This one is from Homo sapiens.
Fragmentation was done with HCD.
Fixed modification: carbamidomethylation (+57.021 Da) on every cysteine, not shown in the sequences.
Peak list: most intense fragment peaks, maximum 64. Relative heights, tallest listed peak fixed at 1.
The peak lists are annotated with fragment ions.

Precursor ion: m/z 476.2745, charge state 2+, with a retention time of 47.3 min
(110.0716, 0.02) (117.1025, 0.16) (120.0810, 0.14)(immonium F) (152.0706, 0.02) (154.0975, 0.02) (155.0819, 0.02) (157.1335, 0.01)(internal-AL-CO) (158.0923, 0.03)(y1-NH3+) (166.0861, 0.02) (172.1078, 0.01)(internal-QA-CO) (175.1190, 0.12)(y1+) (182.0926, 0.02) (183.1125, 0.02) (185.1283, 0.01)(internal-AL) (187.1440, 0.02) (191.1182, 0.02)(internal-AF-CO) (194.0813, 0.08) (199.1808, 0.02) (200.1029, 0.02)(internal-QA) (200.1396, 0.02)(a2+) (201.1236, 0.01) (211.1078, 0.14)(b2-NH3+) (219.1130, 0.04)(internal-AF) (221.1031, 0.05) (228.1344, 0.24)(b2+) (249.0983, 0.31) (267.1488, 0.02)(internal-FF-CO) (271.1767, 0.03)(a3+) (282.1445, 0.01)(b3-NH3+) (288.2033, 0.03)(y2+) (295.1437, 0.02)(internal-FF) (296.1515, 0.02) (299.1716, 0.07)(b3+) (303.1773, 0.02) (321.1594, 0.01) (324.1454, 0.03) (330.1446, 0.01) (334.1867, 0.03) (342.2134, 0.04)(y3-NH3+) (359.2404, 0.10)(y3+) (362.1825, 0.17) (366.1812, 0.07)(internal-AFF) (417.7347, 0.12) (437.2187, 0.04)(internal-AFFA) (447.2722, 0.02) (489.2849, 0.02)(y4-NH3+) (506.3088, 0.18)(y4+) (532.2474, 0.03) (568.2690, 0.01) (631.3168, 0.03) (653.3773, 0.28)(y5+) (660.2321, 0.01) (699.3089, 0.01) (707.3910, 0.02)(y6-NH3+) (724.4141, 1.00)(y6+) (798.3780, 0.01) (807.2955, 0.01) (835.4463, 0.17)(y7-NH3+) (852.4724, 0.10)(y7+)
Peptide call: VQAFFALR [confident]
Formula: C46H70N12O10
Share of listed intensity explained: 69%
Bond coverage: 7 of 7
Protein: Natural cytotoxicity triggering receptor 3 ligand 1 (NCR3LG1, Q68D85)
Position in protein: 367-374
Stretches of unproven order: none